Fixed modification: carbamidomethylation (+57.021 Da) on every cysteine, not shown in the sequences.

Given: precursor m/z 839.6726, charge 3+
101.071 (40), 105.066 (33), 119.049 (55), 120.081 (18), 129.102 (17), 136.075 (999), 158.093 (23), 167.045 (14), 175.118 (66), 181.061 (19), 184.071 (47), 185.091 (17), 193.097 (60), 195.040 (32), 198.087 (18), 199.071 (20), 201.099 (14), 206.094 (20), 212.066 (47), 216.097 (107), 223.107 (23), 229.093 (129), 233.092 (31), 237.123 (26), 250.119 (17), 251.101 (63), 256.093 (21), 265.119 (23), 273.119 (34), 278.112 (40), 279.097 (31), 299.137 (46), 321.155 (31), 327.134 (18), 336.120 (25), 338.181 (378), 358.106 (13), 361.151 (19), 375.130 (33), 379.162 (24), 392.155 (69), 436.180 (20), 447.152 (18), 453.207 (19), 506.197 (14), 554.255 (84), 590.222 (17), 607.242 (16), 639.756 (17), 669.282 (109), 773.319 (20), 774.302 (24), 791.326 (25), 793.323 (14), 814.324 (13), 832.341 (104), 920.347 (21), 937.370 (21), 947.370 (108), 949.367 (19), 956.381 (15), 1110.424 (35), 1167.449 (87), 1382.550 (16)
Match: NNYNTTTYYSQGYDYDTDYR (prob. 99%)
Chemical formula: C110H145N27O42 | Theoretical neutral mass: 2516.0040 Da | Bond coverage: 14 of 19 | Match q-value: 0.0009 | Measured neutral mass: 2515.996 Da | Residues the ladder does not order: T6-Y9, S10-Q11
Annotated peaks:
m/z 175.118: y1+
m/z 338.181: y2+
m/z 453.207: y3+
m/z 554.255: y4+
m/z 669.282: y5+
m/z 832.341: y6+
m/z 947.370: y7+
m/z 1110.424: y8+
m/z 1167.449: y9+
m/z 1382.550: y11+
m/z 229.093: b2+
m/z 392.155: b3+
m/z 506.197: b4+
m/z 607.242: b5+
m/z 158.093: y1-NH3+
m/z 321.155: y2-NH3+
m/z 436.180: y3-NH3+
m/z 814.324: y6-H2O+
m/z 212.066: b2-NH3+
m/z 375.130: b3-NH3+
m/z 590.222: b5-NH3+
m/z 791.326: b7-H2O+
m/z 201.099: a2+
m/z 198.087: internal NT-H2O
m/z 216.097: internal NT
m/z 223.107: internal YS-CO
m/z 233.092: internal YS-H2O
m/z 237.123: internal TY-CO
m/z 250.119: internal NY-CO
m/z 251.101: internal YS
m/z 265.119: internal TY
m/z 273.119: internal SQG
m/z 278.112: internal NY
m/z 279.097: internal YD
m/z 299.137: internal YY-CO
m/z 327.134: internal YY
m/z 336.120: internal GYD
m/z 361.151: internal YNT-H2O
m/z 379.162: internal YNT
m/z 101.071: imm Q
m/z 136.075: imm Y

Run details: Digestion protease: trypsin. Peptides were fragmented with HCD and the spectra were recorded on Q Exactive.